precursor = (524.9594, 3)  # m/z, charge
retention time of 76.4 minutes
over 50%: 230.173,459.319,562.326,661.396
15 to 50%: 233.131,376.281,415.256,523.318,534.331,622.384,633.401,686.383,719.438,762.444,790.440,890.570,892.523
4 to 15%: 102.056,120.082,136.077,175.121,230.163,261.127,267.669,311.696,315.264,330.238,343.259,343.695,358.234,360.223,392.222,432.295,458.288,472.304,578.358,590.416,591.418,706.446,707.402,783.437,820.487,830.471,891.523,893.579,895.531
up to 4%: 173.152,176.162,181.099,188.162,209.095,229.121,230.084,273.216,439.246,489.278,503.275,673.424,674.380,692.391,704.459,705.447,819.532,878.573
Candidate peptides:
1) (+229.16)-QGFVEPYM(+15.99)K(+229.16), 0.99
Precursor error: +8.9 ppm
Protein's organism: Desulfitobacterium hafniense
Observed mass: 1571.856 Da
Peak identities: 102.06 = imm E, 120.08 = imm F, 136.08 = imm Y, 229.12 = int(VE), 230.17 = tag ion, 233.13 = int(PY-28), 261.13 = int(PY), 311.70 = y3-64^2+, 330.24 = a1, 343.70 = y3^2+, 358.23 = b1, 360.22 = y4-64^2+, 376.28 = y1, 392.22 = y4^2+, 415.26 = b2, 459.32 = y2-64, 523.32 = y2, 534.33 = a3, 562.33 = b3, 622.38 = y3-64, 633.40 = a4, 661.40 = b4, 686.38 = y3, 719.44 = y4-64, 762.44 = a5, 783.44 = y4, 790.44 = b5

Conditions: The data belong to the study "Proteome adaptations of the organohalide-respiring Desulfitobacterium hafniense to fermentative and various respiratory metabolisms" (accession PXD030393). Organism of origin: Desulfitobacterium hafniense DCB-2. Conditions of this sample: strain: DCB-2; material: cells; extract: OFF-Gel peptide fraction; fraction: 07. The proteins were cleaved with trypsin. Setup: Orbitrap Fusion Lumos, HCD.